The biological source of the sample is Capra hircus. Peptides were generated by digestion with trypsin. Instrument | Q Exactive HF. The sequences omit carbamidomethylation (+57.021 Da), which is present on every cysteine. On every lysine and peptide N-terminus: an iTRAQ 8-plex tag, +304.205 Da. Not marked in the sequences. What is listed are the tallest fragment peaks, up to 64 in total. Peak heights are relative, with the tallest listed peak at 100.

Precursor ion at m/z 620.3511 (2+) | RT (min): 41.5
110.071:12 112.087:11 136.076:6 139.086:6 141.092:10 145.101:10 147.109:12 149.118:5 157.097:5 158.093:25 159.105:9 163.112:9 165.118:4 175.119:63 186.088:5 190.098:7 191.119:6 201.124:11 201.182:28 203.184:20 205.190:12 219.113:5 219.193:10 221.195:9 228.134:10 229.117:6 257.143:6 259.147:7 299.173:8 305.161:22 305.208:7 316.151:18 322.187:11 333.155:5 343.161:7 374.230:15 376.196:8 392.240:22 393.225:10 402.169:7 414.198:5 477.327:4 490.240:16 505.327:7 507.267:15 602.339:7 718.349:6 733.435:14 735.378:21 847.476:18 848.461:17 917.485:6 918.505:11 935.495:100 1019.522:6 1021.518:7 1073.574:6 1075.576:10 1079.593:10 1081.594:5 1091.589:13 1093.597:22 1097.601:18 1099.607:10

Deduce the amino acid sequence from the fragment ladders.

Precursor m/z = 620.3511, charge = 2+, neutral mass = 1238.688 Da.

Beginning at water plus a proton (19.018), read the y ions from the C-terminus:
y1 175.119: +156.101 = R
y2 322.187: +147.068 = F
y3 393.225: +71.038 = A
y4 507.267: +114.042 = N
y6 735.378: +228.111 = possibly D + L/I, or E + V, or M + P (order not shown)
y7 848.461: +113.083 = L/I
Intact peptide (MH+) less the final y ion: 391.23 = S with the terminal +304.21

b-ion ladder, read starting at the N-terminus, from a single proton (1.007):
b1 392.240: +391.233 = S with the terminal +304.21
b2 505.327: +113.087 = L/I
b4 733.435: +228.108 = possibly D + L/I, or E + V, or M + P (order not shown)
b5 847.476: +114.041 = N
b6 918.505: +71.029 = A
Last b -> MH+ - H2O (whole peptide): 303.18 = possibly F + R (order not shown)

Combined: SL<228.108>NAFR. These steps give only the mass of each gap. Leu and Ile weigh the same, so both are written L.

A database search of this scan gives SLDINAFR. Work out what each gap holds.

Gap 228.108 -> DI (228.111)
The peptide's calculated mass is 1238.693 Da.

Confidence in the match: secure
Peak assignments:
  112.09 imm. R-NH3
  158.09 y_1-NH3+
  175.12 y_1+
  299.17 int INA
  305.16 y_2-NH3+
  322.19 y_2+
  333.16 int NAF
  343.16 int DIN
  376.20 y_3-NH3+
  392.24 b_1+
  393.23 y_3+
  414.20 int DINA
  477.33 a_2+
  490.24 y_4-NH3+
  505.33 b_2+
  507.27 y_4+
  602.34 b_3-H2O+
  718.35 y_6-NH3+
  733.44 b_4+
  735.38 y_6+
  847.48 b_5+
  848.46 y_7+
  918.51 b_6+